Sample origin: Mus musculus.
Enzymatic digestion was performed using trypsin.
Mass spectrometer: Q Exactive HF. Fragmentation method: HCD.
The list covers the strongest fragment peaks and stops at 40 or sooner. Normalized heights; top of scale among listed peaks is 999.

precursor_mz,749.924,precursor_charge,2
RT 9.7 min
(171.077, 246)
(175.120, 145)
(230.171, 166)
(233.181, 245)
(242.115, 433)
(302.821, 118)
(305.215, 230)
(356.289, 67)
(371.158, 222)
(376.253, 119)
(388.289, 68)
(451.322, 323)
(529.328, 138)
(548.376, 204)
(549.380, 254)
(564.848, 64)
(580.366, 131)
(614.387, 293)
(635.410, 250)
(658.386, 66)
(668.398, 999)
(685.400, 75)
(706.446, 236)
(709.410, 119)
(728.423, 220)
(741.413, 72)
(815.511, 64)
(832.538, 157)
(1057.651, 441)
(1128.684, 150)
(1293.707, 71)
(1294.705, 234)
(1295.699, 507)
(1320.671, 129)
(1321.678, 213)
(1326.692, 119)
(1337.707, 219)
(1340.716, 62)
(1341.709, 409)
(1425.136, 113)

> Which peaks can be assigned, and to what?
- 175.120: y1
- 832.538: y4
- 1057.651: y6
- 529.328: y6 2+
- 1128.684: y7
- 564.848: y7 2+
- 171.077: b2
- 242.115: b3
- 371.158: b4
- 815.511: y4-NH3
- 741.413: p-NH3 2+
- 305.215: whole tag

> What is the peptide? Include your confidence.
[Acetyl]-AGAEAPQPQK[TMTpro]R (prob. 99%)

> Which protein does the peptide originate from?
tRNA (guanine-N(7)-)-methyltransferase (Mettl1, Q9Z120), residues 3 to 13.

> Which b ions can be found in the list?
b2, b3 and b4.

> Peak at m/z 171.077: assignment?
For m/z 171.077, the assignment is b2: the first 2 residues (AG), charge 1+.